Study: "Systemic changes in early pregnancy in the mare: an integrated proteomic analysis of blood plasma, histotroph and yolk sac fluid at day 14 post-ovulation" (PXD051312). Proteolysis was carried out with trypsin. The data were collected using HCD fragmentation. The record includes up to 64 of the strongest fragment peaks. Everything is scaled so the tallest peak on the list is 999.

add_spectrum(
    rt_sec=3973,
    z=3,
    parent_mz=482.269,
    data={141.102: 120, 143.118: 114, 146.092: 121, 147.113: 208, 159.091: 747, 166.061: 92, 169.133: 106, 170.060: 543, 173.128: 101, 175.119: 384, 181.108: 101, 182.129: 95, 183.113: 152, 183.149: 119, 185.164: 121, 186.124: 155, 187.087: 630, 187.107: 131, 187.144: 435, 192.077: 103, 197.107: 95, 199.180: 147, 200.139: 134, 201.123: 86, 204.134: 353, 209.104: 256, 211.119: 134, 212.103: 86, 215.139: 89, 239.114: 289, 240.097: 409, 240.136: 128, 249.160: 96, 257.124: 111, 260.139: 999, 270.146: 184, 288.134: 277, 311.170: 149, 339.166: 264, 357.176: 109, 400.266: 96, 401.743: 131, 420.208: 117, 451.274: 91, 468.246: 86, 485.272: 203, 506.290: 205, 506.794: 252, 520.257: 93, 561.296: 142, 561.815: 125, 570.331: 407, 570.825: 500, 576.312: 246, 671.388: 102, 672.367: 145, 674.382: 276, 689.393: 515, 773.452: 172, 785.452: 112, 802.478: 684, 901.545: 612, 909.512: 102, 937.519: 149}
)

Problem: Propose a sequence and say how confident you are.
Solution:
1) TWQQVLLRSEGK: almost certain

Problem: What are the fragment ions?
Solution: 147.11 -> y(1), 159.09 -> immonium W, 186.12 -> y(2)-H2O, 187.11 -> y(2)-NH3, 204.13 -> y(2), 257.12 -> QQ internal, 260.14 -> a(2), 288.13 -> b(2), 401.74 -> y(7)++, 420.21 -> y(4), 451.27 -> y(8)++, 506.79 -> y(9)-NH3++, 570.33 -> y(10)-H2O++, 570.83 -> y(10)-NH3++, 576.31 -> y(5), 671.39 -> y(6)-H2O, 689.39 -> y(6), 785.45 -> y(7)-NH3, 802.48 -> y(7), 901.55 -> y(8)

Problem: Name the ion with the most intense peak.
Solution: The signal at m/z 260.139 corresponds to a(2), namely the first 2 residues (TW), charge 1+, minus CO.

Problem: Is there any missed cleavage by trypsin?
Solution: Uncut after R8; total 1.

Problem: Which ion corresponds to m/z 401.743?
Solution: Ion y(7)++ is the peak at m/z 401.743: the last 7 residues (LLRSEGK), charge 2+.